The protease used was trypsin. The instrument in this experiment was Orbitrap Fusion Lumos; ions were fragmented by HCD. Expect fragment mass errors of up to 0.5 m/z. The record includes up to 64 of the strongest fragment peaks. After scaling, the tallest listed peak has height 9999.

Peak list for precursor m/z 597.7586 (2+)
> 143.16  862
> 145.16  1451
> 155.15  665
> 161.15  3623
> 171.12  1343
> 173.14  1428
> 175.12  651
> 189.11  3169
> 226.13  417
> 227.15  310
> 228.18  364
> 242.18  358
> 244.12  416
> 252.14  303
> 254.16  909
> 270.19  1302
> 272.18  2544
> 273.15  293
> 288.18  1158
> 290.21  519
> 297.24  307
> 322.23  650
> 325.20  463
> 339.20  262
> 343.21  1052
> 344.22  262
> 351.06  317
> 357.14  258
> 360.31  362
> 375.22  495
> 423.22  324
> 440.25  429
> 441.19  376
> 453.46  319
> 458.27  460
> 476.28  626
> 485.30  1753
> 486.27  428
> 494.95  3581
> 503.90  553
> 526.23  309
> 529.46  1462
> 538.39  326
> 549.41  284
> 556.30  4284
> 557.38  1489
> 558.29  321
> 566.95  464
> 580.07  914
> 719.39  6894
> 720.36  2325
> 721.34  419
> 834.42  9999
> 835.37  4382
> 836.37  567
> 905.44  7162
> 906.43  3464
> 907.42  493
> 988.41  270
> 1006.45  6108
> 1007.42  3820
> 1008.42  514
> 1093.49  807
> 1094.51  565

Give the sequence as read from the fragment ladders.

Taking the precursor at m/z 597.7586 with its charge of 2+, we get a neutral mass of 1193.503 Da.

y ladder, starting at 19.018 for water plus a proton, read from the C-terminus:
y1 175.12: +156.10 = R
y2 322.23: +147.11 = F
y3 485.30: +163.07 = possibly Y
y4 556.30: +71.00 = A
y5 719.39: +163.09 = Y
y6 834.42: +115.03 = D
y7 905.44: +71.02 = A
y8 1006.45: +101.01 = T
y9 1093.49: +87.04 = S
Interval from the last y ion to the full peptide (MH+): 101.02 = T

The b ions, taken from the N-terminus, build up from a proton (1.007):
b2 189.11: +188.10 = possibly G + M, or S + T
b3 290.21: +101.10 = T
b? 476.28: +186.07 = possibly W, or A + D, or E + G, or S + V

That gives TSTADYA[163.07]FR; these steps do not settle the rest.

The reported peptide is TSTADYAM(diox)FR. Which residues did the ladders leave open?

M(diox) accounts for the 163.07 gap (calc. 163.030).
The peptide's calculated mass is 1193.502 Da.

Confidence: 90%
Peak labels:
161.15  a2
171.12  b2-H2O
175.12  y1
189.11  b2
272.18  b3-H2O
290.21  b3
322.23  y2
343.21  b4-H2O
360.31  y5^2+
458.27  b5-H2O
476.28  b5
485.30  y3
486.27  y3 isotope
494.95  y8-H2O^2+
503.90  y8^2+
556.30  y4
557.38  y4 isotope
719.39  y5
720.36  y5 isotope
834.42  y6
835.37  y6 isotope
905.44  y7
906.43  y7 isotope
988.41  y8-H2O
1006.45  y8
1007.42  y8 isotope
1093.49  y9
1094.51  y9 isotope